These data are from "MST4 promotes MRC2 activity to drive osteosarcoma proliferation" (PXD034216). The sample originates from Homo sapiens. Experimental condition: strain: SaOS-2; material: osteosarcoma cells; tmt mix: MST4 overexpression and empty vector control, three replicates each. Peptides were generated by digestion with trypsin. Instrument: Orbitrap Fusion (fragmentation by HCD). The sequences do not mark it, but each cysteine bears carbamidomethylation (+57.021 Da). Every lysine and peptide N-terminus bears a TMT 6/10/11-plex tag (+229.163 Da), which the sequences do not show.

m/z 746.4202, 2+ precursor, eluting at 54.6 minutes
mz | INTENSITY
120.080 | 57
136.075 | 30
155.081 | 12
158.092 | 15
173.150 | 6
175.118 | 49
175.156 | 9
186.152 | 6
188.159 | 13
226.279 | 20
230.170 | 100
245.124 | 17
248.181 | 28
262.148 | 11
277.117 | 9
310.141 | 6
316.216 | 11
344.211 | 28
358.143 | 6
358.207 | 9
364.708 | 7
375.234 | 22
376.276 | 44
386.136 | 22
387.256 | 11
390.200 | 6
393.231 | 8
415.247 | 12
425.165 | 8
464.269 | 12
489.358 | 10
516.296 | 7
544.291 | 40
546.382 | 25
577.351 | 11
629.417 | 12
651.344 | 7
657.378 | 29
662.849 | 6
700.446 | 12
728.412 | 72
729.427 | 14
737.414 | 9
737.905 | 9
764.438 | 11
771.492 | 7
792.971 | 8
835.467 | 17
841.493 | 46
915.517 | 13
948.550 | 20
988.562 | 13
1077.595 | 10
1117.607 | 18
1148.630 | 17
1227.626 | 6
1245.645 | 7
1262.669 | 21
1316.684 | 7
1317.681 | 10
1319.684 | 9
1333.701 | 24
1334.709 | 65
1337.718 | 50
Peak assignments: imm F = 120.080; y1-17 = 158.092; y1 = 175.118; tag ion = 230.170; y2-17 = 245.124; y2 = 262.148; int. FE = 277.117; a1 = 316.216; b1 = 344.211; y3-17 = 358.207; y3 = 375.234; a2 = 387.256; int. LFE = 390.200; b2 = 415.247; a3 = 516.296; b3 = 544.291; y5 = 651.344; b4 = 657.378; b5 = 728.412; precursor-18^2 = 737.414; precursor-17^2 = 737.905; y6 = 764.438; y7 = 835.467; b6 = 841.493; y8 = 948.550; b7 = 988.562; y9 = 1077.595; b8 = 1117.607; y10 = 1148.630
What it could be: {"NAELALFELSR": "very high"}
Mods: only the fixed ones
Monoisotopic mass: 1490.8296 Da
Error: -2.5 ppm
Share of listed intensity explained: 55%
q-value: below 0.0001
Protein match: Tetratricopeptide repeat protein 13 (TTC13, Q8NBP0)
Organism: Homo sapiens
Precursor neutral mass: 1490.826 Da
Order taken from the database: none